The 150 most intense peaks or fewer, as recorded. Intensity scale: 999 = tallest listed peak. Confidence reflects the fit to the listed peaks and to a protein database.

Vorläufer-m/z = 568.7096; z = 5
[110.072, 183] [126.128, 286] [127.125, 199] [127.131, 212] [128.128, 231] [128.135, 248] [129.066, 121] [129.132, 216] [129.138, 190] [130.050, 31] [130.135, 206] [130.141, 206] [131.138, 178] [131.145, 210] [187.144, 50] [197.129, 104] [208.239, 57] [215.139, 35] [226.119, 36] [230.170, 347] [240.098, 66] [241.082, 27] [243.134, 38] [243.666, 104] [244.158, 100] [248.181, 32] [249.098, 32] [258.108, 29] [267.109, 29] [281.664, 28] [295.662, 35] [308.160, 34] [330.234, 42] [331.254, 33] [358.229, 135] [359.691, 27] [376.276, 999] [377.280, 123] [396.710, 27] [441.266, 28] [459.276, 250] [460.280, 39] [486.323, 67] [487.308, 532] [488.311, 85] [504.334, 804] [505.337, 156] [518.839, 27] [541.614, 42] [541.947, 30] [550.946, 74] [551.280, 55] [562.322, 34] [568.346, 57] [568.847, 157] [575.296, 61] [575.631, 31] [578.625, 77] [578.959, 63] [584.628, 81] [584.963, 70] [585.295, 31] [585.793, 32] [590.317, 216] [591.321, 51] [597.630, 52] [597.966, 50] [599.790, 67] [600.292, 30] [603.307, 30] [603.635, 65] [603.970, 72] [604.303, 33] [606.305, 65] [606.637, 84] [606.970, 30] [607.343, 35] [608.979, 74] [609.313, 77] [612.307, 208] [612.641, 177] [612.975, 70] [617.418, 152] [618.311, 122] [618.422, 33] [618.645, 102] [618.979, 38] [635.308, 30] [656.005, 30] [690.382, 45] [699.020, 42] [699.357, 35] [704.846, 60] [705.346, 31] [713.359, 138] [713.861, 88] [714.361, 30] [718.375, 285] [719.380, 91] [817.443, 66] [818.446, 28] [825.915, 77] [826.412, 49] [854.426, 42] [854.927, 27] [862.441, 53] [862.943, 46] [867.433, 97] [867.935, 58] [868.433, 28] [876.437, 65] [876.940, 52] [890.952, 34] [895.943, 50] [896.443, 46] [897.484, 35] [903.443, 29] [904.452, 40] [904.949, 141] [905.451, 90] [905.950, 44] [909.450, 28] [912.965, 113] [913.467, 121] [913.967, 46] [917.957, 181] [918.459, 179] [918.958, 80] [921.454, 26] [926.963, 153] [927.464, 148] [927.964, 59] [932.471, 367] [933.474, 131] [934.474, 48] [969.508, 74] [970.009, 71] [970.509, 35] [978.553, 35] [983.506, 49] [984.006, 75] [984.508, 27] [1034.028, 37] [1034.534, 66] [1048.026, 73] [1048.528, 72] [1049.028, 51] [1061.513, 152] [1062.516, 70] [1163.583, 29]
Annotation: y1 +K(tmt) (376.276), y2 +Q (504.334), y3 +L (617.418), b1 +(tmt)-Q (358.229), b2 +T (459.276), b3 +M (590.317), b4 +Q (718.375), b5 +V (817.443), b6 +D (932.471), b7 +E (1061.513), b8^2 +H (599.790), b9^2 +A (635.308), b10^2 +R (713.359), b12^2 +PQ (825.915), b12^3 (550.946), b13^2 +T (876.437), b13^3 (584.628), b14^2 +T (926.963), b14^3 (618.311), b15^2 +L (983.506), b15^3 (656.005), b16^2 +E (1048.026), b16^3 (699.020), y2-H2O (486.323), y2-NH3 (487.308), y2-NH3^2 (244.158), b2-H2O (441.266), b10-NH3^2 (704.846), b13-H2O^2 (867.433), b14-H2O^2 (917.957), a1 (330.234), a3 (562.322), a4 (690.382), int TL-CO (187.144), int TL-H2O (197.129), int TL (215.139), int PQ (226.119), int EQ-H2O (240.098), int LE (243.134), int EH-H2O (249.098), int EQ (258.108), int EH (267.109), Imm-H (110.072), whole tag (230.170), tag reporter (126.128), tag reporter (127.125), tag reporter (127.131), tag reporter (128.128), tag reporter (128.135), tag reporter (129.132), tag reporter (129.138), tag reporter (130.135), tag reporter (130.141), tag reporter (131.138), tag reporter (131.145), y1+i (377.280), b2+i (460.280), y2-NH3+i (488.311), y2+i (505.337), b12^3+i (551.280), b13^3+i (584.963), b13^3+2i (585.295), b3+i (591.321), b8^2+i (600.292), y3+i (618.422), b14^3+i (618.645), b14^3+2i (618.979), b16^3+i (699.357), b10-NH3^2+i (705.346), b10^2+i (713.861), b10^2+2i (714.361), b4+i (719.380), b5+i (818.446), b12^2+i (826.412), b13-H2O^2+i (867.935), b13-H2O^2+2i (868.433), b13^2+i (876.940), b14-H2O^2+i (918.459), b14-H2O^2+2i (918.958), b14^2+i (927.464), b14^2+2i (927.964), b6+i (933.474), b6+2i (934.474), b15^2+i (984.006), b15^2+2i (984.508), b16^2+i (1048.528), b16^2+2i (1049.028), b7+i (1062.516)
Proposed peptides:
1. (tmt)-QTMQVDEHARPQTTLEQLQK(tmt) (0.99)
Mods: a TMT 6/10/11-plex tag on the N-terminus and a TMT 6/10/11-plex tag on K20
Theoretical neutral mass: 2838.5064 Da
Mass error: +1.8 ppm
Explained intensity: 76%
Protein's organism: Homo sapiens

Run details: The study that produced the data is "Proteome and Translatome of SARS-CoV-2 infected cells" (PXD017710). Source organism: Homo sapiens. Experimental condition: run type: fraction series; material: cells; fraction: 4. The protease here was trypsin. Fragmentation by HCD; spectra measured on Q Exactive HF.